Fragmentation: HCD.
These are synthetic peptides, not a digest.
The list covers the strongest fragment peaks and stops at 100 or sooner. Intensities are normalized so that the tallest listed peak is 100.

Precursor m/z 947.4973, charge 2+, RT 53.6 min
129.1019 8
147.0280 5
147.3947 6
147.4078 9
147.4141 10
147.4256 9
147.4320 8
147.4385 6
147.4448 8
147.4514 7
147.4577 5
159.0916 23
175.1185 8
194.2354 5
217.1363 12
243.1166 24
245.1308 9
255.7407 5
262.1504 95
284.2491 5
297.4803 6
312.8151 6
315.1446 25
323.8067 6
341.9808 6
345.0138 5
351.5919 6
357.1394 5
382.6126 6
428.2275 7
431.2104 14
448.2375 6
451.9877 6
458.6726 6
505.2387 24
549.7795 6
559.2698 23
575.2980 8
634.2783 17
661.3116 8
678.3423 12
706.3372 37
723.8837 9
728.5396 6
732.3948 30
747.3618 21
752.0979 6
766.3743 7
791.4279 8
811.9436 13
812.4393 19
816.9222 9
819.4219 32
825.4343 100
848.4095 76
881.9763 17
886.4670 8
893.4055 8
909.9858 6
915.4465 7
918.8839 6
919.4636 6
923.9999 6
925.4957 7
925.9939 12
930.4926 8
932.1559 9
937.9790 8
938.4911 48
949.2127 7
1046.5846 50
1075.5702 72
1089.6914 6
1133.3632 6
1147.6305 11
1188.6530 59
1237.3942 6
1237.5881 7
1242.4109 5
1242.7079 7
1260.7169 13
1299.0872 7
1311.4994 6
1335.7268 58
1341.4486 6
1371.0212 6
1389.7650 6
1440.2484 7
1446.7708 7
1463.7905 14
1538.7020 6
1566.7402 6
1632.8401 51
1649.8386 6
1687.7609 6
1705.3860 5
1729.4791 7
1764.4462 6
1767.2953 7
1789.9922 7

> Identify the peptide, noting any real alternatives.
1) MLWQFLKVTLEQDSR, probability 99%

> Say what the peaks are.
175.12 [y1 +R]; 262.15 [y2 +S]; 505.24 [y4 +QD]; 634.28 [y5 +E]; 747.36 [y6 +L]; 848.41 [y7 +T]; 1075.57 [y9 +KV]; 1188.65 [y10 +L]; 1335.73 [y11 +F]; 1463.79 [y12 +Q]; 732.39 [y12++]; 825.43 [y13++ +W]; 881.98 [y14++ +L]; 245.13 [b2 +ML]; 431.21 [b3 +W]; 559.27 [b4 +Q]; 706.34 [b5 +F]; 819.42 [b6 +L]; 1046.58 [b8 +KV]; 1147.63 [b9 +T]; 1260.72 [b10 +L]; 1389.77 [b11 +E]; 1632.84 [b13 +QD]; 816.92 [b13++]; 723.88 [y12-NH3++]; 930.49 [b7-NH3]; 1242.71 [b10-H2O]; 217.14 [a2]; 678.34 [a5]; 791.43 [a6]; 938.49 [precursor-H2O++]; 315.14 [int WQ]; 428.23 [int LWQ]; 575.30 [int LWQF]; 159.09 [immonium W]